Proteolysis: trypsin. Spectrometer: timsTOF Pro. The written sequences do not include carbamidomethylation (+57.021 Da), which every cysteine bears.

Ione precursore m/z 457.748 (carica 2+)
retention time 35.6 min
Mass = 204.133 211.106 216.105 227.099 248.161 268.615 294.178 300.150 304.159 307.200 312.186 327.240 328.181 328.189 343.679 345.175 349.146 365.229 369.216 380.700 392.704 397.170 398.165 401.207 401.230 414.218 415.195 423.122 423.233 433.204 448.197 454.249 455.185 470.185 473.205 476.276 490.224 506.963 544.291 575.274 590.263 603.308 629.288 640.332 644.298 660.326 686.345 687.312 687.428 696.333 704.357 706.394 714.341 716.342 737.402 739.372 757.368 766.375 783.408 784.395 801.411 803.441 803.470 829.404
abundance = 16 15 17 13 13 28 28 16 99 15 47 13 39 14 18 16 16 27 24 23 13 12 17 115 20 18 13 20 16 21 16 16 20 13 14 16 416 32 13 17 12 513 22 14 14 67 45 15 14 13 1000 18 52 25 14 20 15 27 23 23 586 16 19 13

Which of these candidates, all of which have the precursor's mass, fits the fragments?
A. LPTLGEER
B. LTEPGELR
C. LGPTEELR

Selected: A, LPTLGEER. Ion types: b and y; matched: 8 for A, 2 for B and 3 for C.

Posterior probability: 0.99
Peak annotations:
| m/z | ion |
|---|---|
| 704.357 | y6 |
| 801.411 | y7 |
| 603.308 | y5 |
| 490.224 | y4 |
| 401.207 | y7++ |
| 304.159 | y2 |
| 312.186 | b3 |
| 686.345 | y6-H2O |
| 294.178 | b3-H2O |
| 783.408 | y7-H2O |
| 784.395 | y7-NH3 |
| 433.204 | y3 |
| 343.679 | y6-H2O++ |
| 473.205 | y4-NH3 |
| 415.195 | y3-H2O |